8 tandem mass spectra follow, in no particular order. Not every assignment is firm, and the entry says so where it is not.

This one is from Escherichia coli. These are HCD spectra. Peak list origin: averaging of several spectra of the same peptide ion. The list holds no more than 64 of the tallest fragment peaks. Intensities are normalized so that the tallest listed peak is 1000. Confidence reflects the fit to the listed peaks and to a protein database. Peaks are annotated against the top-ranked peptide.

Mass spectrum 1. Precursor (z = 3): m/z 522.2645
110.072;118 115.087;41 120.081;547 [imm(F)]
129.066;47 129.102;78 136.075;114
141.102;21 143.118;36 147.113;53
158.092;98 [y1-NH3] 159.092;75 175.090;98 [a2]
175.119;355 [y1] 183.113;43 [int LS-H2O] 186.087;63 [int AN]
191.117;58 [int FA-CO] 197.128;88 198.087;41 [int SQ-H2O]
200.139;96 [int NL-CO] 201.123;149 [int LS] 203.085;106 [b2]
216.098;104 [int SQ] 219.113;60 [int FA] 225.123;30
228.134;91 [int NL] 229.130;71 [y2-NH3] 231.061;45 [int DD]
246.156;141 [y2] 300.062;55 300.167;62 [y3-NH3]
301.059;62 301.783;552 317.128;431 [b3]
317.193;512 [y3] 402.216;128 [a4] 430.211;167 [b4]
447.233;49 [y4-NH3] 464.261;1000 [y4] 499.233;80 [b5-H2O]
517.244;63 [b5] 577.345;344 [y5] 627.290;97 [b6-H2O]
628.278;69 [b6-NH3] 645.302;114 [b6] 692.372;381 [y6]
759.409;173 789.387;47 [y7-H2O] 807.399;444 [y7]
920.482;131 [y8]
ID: MANLSQLDDLFAAR
Conf.: confident
Runners-up: nothing close
Monoisotopic mass: 1563.7715 Da | Matched intensity: 80% | Protein's organism: Escherichia coli

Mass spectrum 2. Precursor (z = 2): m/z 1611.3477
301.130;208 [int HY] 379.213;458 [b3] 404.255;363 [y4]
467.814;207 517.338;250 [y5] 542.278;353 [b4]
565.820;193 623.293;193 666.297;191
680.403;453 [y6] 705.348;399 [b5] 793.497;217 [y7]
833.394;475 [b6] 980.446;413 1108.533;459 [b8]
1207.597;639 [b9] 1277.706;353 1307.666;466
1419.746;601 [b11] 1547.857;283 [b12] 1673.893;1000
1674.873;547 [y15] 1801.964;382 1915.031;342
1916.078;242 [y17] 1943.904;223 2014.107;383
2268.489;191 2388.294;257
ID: LQHYYQFQVVIKPSPDN(+0.98)IQELYLGSLK
Conf.: confident
Runners-up: nothing close
Monoisotopic mass: 3220.6809 Da | Matched intensity: 55% | Protein's organism: Escherichia coli

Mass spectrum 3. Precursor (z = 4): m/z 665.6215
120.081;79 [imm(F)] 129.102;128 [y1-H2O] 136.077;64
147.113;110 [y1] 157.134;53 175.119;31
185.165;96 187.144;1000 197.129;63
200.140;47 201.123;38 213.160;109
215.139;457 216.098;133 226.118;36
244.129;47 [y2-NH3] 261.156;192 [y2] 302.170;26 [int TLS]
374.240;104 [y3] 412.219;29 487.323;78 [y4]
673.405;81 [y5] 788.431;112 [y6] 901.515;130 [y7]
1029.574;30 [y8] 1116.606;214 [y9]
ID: LLQELC(+57.02)FGVLRTLSQLDWLINK
Conf.: probable
Runners-up: nothing close
Monoisotopic mass: 2658.4567 Da | Matched intensity: 38% | Protein's organism: Escherichia coli

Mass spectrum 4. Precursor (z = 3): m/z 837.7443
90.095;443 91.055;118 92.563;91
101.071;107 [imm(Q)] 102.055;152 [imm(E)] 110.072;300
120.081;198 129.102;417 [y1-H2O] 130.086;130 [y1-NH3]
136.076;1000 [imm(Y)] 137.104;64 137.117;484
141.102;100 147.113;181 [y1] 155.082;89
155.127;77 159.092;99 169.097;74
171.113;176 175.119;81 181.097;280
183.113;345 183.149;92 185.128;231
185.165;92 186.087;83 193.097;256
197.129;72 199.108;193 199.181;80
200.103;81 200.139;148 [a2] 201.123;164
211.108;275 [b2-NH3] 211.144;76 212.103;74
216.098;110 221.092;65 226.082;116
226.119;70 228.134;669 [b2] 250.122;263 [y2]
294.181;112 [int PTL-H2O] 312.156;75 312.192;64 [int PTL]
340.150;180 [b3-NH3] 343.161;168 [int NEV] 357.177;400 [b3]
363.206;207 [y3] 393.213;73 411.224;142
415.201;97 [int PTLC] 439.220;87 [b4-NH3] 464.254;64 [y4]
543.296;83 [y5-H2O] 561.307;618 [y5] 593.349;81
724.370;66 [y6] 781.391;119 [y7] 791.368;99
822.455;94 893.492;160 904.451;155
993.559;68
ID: LNEVLIDRYQDGENAGYPTLCK
Conf.: probable
Runners-up: nothing close
Monoisotopic mass: 2510.2111 Da | Matched intensity: 49% | Protein's organism: Escherichia coli

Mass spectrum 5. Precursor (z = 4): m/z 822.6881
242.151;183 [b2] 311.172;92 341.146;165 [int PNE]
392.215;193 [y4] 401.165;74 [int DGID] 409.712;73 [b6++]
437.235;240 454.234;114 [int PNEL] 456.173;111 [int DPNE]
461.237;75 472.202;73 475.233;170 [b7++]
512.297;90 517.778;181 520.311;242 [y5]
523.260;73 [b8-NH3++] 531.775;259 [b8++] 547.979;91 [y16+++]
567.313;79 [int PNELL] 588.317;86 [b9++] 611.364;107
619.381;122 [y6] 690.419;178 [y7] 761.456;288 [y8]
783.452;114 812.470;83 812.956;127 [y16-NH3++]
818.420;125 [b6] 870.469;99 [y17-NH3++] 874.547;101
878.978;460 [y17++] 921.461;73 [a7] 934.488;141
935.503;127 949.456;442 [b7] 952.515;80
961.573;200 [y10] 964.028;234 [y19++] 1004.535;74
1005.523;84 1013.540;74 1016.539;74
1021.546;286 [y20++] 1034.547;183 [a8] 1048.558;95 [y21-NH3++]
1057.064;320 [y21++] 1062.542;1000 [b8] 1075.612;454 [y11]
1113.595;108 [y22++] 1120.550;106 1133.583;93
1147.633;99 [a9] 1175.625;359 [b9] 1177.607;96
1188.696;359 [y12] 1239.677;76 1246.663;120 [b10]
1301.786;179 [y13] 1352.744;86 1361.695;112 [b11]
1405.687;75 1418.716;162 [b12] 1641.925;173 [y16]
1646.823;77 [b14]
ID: LQQYREMLIADGIDPNELLNSLAAVKSGTK
Conf.: confident
Runners-up: nothing close
Monoisotopic mass: 3286.7231 Da | Matched intensity: 78% | Protein's organism: Escherichia coli

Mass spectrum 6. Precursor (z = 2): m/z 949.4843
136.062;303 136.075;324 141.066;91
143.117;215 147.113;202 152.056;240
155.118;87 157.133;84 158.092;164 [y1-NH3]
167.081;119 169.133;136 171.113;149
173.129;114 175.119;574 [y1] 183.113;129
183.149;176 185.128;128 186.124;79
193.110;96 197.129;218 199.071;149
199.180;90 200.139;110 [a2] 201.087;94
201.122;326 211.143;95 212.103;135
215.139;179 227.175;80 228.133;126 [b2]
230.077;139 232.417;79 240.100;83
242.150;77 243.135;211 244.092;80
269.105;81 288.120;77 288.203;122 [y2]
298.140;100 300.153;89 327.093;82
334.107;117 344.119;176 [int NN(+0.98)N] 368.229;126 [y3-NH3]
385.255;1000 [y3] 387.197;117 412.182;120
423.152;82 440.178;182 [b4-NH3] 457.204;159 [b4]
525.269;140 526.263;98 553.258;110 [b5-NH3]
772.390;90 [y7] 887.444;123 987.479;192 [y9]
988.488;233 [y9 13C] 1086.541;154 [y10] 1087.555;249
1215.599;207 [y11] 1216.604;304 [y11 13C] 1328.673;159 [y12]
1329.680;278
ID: LNN(+0.98)NLLEVTNSGQDPLR
Conf.: possible
Runners-up: LNNN(+0.98)LLEVTNSGQDPLR [unlikely]; LN(+0.98)NNLLEVTNSGQDPLR [unlikely]
Protein's organism: Escherichia coli

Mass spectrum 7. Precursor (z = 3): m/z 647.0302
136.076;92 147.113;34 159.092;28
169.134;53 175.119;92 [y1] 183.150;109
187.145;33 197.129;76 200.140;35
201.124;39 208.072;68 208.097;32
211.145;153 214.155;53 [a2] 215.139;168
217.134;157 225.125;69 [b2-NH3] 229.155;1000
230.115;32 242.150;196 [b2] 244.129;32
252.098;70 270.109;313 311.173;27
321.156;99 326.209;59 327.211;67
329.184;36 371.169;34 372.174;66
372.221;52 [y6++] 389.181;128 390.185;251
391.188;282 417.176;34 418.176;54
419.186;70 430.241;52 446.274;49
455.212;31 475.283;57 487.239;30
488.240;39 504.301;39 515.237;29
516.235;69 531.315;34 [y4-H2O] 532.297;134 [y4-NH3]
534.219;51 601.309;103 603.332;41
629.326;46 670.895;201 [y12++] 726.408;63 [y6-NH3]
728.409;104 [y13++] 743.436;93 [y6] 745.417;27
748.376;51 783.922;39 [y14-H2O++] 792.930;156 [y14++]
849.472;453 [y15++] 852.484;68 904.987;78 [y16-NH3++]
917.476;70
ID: LQLEDGTQLVVPPAFRR
Conf.: probable
Runners-up: nothing close
Monoisotopic mass: 1938.0687 Da | Matched intensity: 28% | Protein's organism: Escherichia coli

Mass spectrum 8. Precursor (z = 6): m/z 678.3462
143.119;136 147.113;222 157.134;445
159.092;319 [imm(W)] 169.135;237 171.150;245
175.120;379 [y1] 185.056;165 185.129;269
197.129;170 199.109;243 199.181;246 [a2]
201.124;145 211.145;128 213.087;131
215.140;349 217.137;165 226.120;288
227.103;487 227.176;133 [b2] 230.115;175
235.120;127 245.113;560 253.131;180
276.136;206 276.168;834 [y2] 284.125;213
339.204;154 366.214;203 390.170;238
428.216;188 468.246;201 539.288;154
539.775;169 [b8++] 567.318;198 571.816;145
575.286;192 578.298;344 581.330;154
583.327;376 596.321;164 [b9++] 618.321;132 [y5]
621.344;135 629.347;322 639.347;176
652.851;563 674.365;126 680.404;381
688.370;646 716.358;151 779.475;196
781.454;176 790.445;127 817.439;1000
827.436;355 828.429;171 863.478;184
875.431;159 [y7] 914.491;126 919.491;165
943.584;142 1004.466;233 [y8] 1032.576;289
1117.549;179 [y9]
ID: LLWLN(+0.98)HHYINALPPEYVATHLQWHIEQENIDTR
Conf.: possible
Runners-up: LLWLNHHYIN(+0.98)ALPPEYVATHLQWHIEQENIDTR [unlikely]; LLWLNHHYINALPPEYVATHLQ(+0.98)WHIEQENIDTR [unlikely]
Protein's organism: Escherichia coli